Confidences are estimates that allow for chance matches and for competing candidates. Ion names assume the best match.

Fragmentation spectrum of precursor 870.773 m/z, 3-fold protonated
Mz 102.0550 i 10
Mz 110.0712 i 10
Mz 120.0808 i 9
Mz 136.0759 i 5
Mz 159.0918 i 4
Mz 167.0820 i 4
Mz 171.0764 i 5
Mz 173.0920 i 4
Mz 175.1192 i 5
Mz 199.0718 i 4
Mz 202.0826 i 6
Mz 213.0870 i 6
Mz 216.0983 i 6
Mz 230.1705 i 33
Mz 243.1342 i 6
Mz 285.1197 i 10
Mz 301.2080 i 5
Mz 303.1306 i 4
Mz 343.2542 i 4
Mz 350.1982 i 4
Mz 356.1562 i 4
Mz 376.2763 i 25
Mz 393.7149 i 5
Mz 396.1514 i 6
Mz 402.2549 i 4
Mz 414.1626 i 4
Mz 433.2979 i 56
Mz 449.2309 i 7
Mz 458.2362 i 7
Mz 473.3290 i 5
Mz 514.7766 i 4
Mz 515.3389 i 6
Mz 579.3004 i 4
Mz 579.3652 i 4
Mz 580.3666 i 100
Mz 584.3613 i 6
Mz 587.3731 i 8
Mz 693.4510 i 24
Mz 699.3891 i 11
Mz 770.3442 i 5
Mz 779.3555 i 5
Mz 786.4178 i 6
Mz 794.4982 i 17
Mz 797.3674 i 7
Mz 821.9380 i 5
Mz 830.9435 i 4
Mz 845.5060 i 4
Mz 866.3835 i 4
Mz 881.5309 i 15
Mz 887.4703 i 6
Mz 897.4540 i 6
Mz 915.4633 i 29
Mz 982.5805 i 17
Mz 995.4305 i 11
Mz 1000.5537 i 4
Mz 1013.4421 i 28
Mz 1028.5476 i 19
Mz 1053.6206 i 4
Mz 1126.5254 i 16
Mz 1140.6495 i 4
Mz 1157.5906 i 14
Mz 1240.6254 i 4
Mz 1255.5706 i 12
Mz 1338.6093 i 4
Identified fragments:
102.06	Imm-E
120.08	Imm-F
173.09	int(AT)
202.08	int(NS)
216.10	int(TN)
230.17	cleaved tag
243.13	int(EI)
285.12	int(TNS-H2O)
301.21	b1
303.13	int(TNS)
376.28	y1
402.25	b2
433.30	y2
515.34	b3
580.37	y3
584.36	b4-H3PO4
693.45	y4
699.39	b5-H3PO4
779.36	b5-H2O
786.42	b6-H3PO4
794.50	y5
797.37	b5
866.38	b6-H2O
881.53	y6
915.46	b7-H3PO4
982.58	y7
995.43	b7-H2O
1013.44	b7
1028.55	b8-H3PO4
1053.62	y8
1126.53	b8
1140.65	y9
1157.59	b9-H3PO4
1255.57	b9
1338.61	b10-H2O
Candidate sequences:
- [TMT6plex]-ATLS[Phospho]DSEIETNSATSTIFGK[TMT6plex]	high
Modifications: a TMT 6/10/11-plex tag on the N-terminus, phosphorylation on S4 and a TMT 6/10/11-plex tag on K20; Chemical formula: C103[13C]8H183N24[15N]2O43P; Bonds covered: 16 of 19; Stretches of unproven order: S4-D5, S6-E7, T10-N11

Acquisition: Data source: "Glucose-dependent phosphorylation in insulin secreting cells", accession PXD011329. The sample was obtained from Rattus norvegicus. Sample conditions: strain: INS-1E; material: cell lysate; medium: Krebs-Ringer bicarbonate HEPES buffer; extract: TiO2 phosphopeptide-enriched; multiplexed conditions: high glucose 16.7 mM and low glucose 2.5 mM at 5, 30 and 60 min. The digesting enzyme was trypsin. The data come from LTQ Orbitrap Elite.